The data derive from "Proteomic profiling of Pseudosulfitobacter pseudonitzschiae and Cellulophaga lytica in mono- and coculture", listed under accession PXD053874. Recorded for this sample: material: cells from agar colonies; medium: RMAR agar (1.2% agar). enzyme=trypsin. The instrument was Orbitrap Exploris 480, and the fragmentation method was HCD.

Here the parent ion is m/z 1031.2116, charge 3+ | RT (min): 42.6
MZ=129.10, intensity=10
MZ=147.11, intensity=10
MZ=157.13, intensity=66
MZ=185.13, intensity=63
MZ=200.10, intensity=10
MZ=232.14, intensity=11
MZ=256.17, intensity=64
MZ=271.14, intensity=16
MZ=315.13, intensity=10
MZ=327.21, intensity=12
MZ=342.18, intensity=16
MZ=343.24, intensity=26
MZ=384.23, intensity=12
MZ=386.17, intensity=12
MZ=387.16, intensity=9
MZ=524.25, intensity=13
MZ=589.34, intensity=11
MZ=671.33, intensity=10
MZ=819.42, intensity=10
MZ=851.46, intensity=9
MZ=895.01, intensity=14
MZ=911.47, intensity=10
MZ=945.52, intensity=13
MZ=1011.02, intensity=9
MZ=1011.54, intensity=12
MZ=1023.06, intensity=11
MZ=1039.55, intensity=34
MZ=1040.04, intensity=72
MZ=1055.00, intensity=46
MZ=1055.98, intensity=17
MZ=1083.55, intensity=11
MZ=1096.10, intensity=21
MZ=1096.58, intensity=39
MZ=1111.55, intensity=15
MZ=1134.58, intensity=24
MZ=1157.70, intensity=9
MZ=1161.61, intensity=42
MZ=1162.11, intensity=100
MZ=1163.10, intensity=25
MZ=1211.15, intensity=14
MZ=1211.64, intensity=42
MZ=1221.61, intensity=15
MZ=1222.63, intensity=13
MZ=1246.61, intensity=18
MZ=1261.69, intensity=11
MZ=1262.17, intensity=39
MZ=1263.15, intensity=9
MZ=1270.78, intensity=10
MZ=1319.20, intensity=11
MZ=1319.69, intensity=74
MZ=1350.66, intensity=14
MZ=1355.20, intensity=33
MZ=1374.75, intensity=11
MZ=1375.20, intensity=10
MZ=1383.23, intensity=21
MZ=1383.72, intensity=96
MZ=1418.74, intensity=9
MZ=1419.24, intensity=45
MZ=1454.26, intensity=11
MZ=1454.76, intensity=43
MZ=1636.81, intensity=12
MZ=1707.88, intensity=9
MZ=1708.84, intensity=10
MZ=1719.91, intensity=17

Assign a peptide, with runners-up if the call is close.
1) AIAAGADTVMLGSLLAGTKESPGETIIYEGR (99%)

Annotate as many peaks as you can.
{"y2": 232.14, "y4": 524.25, "y7": 851.46, "y10": 1134.58, "y11": 1221.61, "y12": 1350.66, "y15": 1636.81, "y16": 1707.88, "y19^2": 1011.02, "y20^2": 1039.55, "y21^2": 1096.10, "y22^2": 1161.61, "y23^2": 1211.15, "y25^2": 1319.20, "y27^2": 1383.23, "y28^2": 1418.74, "y29^2": 1454.26, "b2": 185.13, "b3": 256.17, "b4": 327.21, "b5": 384.23, "b8": 671.33, "b25-NH3^2": 1163.10, "a2": 157.13, "internal AAG": 200.10, "internal AAGA": 271.14, "internal AGAD": 315.13, "y22^2 13C": 1162.11}

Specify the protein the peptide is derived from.
Inosine-5'-monophosphate dehydrogenase (guaB, F0RFY9, Cellulophaga lytica), residues 353 to 383.

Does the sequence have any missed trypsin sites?
1 left uncut: after K19.

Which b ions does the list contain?
b2, b3, b4, b5 and b8.

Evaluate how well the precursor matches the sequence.
Using the theoretical m/z of 1031.2042, one obtains an error of +7.2 ppm.